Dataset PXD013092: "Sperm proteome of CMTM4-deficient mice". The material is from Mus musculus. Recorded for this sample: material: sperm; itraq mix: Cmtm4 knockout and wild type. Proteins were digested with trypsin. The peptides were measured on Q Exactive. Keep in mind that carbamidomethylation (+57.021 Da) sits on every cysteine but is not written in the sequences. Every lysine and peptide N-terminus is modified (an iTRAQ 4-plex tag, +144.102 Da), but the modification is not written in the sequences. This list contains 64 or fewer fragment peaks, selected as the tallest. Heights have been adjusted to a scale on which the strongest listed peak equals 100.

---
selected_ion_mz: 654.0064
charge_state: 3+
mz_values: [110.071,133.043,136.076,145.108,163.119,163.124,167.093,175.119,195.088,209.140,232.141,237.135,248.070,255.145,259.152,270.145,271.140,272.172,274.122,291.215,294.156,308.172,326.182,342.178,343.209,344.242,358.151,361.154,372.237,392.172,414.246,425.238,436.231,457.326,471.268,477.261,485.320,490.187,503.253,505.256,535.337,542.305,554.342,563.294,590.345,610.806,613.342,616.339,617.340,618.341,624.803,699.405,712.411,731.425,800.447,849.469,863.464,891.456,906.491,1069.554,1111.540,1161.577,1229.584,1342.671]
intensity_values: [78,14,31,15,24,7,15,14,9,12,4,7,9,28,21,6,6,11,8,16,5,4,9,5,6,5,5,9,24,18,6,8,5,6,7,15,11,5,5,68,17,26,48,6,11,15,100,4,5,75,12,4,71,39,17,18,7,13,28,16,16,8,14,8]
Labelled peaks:
110.07	immonium H
133.04	immonium C(cam)
136.08	immonium Y
145.11	cleaved tag
167.09	int(GH-CO)
175.12	y1+
195.09	int(GH)
209.14	int(HV-CO)
232.14	b1+
237.14	int(HV)
255.15	y2-NH3+
271.14	int(AAQ)
272.17	y2+
274.12	int(CL)
294.16	int(GHV)
308.17	int(HVA)
326.18	y3-NH3+
342.18	int(AAQA)
343.21	y3+
358.15	int(YGH)
392.17	b2+
425.24	y8++
471.27	y4+
477.26	a3+
505.26	b3+
542.31	y5+
590.35	a4+
613.34	y6+
618.34	b4+
624.80	b9++
712.41	y7+
731.43	b5+
849.47	y8+
863.46	a6+
891.46	b6+
906.49	y9+
1069.55	y10+
1111.54	b8+
1229.58	y11+
1342.67	y12+
Best hit: SCLILCYGHVAAQAPR, probability 99%
Elemental formula: C82[13C]3H138N25[15N]O23S2; Mass error: +1.7 ppm; Matched intensity: 75%; Bonds covered: 15 of 15; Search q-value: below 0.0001; Protein: Maestro heat-like repeat-containing protein family member 1 (Mroh1, E0CZ22); Residues: 737-752; Protein's organism: Mus musculus; Neutral mass: 1958.997 Da